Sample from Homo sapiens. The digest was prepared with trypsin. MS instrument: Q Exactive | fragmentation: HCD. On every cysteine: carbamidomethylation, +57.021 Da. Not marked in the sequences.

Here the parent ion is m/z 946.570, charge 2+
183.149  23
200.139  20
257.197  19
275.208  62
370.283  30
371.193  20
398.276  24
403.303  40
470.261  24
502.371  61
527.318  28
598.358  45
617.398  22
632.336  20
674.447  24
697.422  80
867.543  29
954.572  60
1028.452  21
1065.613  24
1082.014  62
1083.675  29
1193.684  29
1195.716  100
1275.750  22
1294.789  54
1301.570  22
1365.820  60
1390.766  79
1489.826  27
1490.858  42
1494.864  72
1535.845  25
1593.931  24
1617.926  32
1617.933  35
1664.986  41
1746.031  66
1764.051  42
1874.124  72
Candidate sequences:
#1 KVAVEAVIQSHLDVKKK - 99%
Mods: none
Theoretical neutral mass: 1891.1255 Da
Intensity explained: 72%
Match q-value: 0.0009
Protein match: Partner and localizer of BRCA2 (PALB2, Q86YC2)
Residues whose order the peaks leave open: I8-Q9, H11-L12
Peak assignments: {"257.197": "y2-18", "275.208": "y2", "370.283": "a4", "371.193": "AVEA internal", "398.276": "b4", "403.303": "y3", "502.371": "y4", "527.318": "b5", "598.358": "b6", "617.398": "y5", "697.422": "b7", "867.543": "y7", "954.572": "y8", "1065.613": "y9-17", "1195.716": "y10", "1275.750": "b12", "1294.789": "y11", "1365.820": "y12", "1390.766": "b13", "1489.826": "b14", "1494.864": "y13", "1593.931": "y14", "1617.933": "b15", "1664.986": "y15", "1746.031": "b16", "1764.051": "y16"}